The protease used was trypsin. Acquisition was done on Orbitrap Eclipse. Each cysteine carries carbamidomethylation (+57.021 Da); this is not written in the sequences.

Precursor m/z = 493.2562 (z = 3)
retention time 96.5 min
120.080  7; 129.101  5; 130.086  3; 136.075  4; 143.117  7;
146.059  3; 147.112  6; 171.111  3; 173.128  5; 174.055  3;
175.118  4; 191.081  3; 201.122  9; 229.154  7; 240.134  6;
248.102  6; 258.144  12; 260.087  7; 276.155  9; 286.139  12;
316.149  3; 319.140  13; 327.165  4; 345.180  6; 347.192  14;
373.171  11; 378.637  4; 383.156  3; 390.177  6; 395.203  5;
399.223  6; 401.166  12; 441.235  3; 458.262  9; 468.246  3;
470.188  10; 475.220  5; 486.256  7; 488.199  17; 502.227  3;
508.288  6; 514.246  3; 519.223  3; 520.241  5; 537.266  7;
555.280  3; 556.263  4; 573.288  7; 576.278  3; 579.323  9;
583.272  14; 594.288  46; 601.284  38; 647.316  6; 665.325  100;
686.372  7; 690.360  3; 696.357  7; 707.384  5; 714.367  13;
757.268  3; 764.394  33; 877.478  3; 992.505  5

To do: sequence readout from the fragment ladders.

Taking the precursor at m/z 493.2562 with its charge of 3+, we get a neutral mass of 1476.747 Da.

For the y series, read from the C-terminus and start from water plus a proton (19.018):
y1 147.112: +128.094 = K
y2 276.155: +129.043 = E
y3 347.192: +71.037 = A
y4 537.266: +190.074 = W(+3.99)
y5 594.288: +57.022 = G
y6 665.325: +71.037 = A
y7 764.394: +99.069 = V
y8 877.478: +113.084 = L/I
y9 992.505: +115.027 = D
From: last y ion; to: whole peptide (MH+); difference: 485.25 = a gap of unknown composition

b ladder (N-terminus first), start = proton (1.007):
b2 201.122: +200.115 = perhaps L/I + S, or T + V (order unknown)
b3 316.149: +115.027 = D
b4 373.171: +57.022 = G
b5 486.256: +113.085 = L/I
b6 601.284: +115.028 = D
b7 714.367: +113.083 = L/I

Together the steps give [200.115 Da]DGLDLVAGW(kyn)AEK, with each open stretch written as its mass. L = Leu or Ile.

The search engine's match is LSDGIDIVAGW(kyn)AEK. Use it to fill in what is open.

LS accounts for the 200.115 gap (calc. 200.116).
Total: 1476.746 Da calculated, 1476.747 Da from the precursor.

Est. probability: 0.90
Marked peaks:
147.11 y1+
276.16 y2+
347.19 y3+
537.27 y4+
594.29 y5+
665.33 y6+
764.39 y7+
877.48 y8+
992.51 y9+
201.12 b2+
316.15 b3+
373.17 b4+
486.26 b5+
601.28 b6+
714.37 b7+
129.10 y1-H2O+
130.09 y1-NH3+
258.14 y2-H2O+
520.24 y4-NH3+
576.28 y5-H2O+
647.32 y6-H2O+
468.25 b5-H2O+
583.27 b6-H2O+
696.36 b7-H2O+
173.13 a2+
458.26 a5+
573.29 a6+
686.37 a7+
143.12 internal GI-CO
171.11 internal GI
248.10 internal GW(kyn)
260.09 internal SDG
286.14 internal DGI
319.14 internal AGW(kyn)
390.18 internal AGW(kyn)A
399.22 internal GIDI
401.17 internal DGID